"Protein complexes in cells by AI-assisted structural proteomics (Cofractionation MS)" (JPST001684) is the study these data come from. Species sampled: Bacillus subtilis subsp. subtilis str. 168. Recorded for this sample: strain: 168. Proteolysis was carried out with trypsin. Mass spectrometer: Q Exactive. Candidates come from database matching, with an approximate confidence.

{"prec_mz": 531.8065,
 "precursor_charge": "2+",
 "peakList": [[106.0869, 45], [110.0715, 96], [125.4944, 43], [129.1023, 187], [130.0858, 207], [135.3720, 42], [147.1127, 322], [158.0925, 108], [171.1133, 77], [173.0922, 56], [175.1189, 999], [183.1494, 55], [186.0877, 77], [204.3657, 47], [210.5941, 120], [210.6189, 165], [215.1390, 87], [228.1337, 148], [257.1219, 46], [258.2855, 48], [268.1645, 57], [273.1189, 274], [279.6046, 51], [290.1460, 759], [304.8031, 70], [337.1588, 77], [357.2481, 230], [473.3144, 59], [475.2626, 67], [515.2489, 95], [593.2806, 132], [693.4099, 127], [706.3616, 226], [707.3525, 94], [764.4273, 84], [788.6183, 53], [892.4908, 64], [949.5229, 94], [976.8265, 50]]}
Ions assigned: 147.1127 -> y(1), 357.2481 -> y(3), 693.4099 -> y(6), 764.4273 -> y(7), 892.4908 -> y(9), 949.5229 -> y(10), 475.2626 -> y(10)^2+, 171.1133 -> b(2), 228.1337 -> b(3), 706.3616 -> b(8), 129.1023 -> y(1)-H2O, 130.0858 -> y(1)-NH3, 186.0877 -> int GGA, 257.1219 -> int GGAA, 337.1588 -> int HAQ, 110.0715 -> immonium H
What it could be: {"LGGAAHAQPIK": 0.99}
Modifications: none
Matched intensity: 38%
Bond coverage: 7 of 10
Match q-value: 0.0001
Taxon: Bacillus subtilis
Neutral mass: 1061.598 Da
Order not fixed by the main ion series: H6-Q8, P9-I10